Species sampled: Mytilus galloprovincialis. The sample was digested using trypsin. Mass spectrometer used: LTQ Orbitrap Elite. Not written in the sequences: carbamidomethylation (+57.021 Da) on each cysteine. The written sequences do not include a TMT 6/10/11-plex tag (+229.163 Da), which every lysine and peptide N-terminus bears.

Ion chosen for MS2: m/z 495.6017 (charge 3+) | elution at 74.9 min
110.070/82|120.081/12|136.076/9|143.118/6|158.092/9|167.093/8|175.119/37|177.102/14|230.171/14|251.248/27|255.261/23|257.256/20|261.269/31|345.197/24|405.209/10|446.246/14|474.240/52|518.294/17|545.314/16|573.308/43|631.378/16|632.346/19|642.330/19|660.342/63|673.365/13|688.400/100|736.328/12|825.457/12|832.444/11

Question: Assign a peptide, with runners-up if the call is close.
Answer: DEVSHGLLTER [high]

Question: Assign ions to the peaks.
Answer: 110.070 = imm. H, 158.092 = y1-17, 175.119 = y1, 230.171 = tag ion, 345.197 = b1, 405.209 = y3, 446.246 = a2, 474.240 = b2, 518.294 = y4, 545.314 = a3, 573.308 = b3, 631.378 = y5, 632.346 = a4, 642.330 = b4-18, 660.342 = b4, 688.400 = y6, 825.457 = y7

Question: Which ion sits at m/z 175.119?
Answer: The signal at m/z 175.119 corresponds to y1, namely the last residue (R), charge 1+.

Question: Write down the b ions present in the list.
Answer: b1, b2, b3 and b4.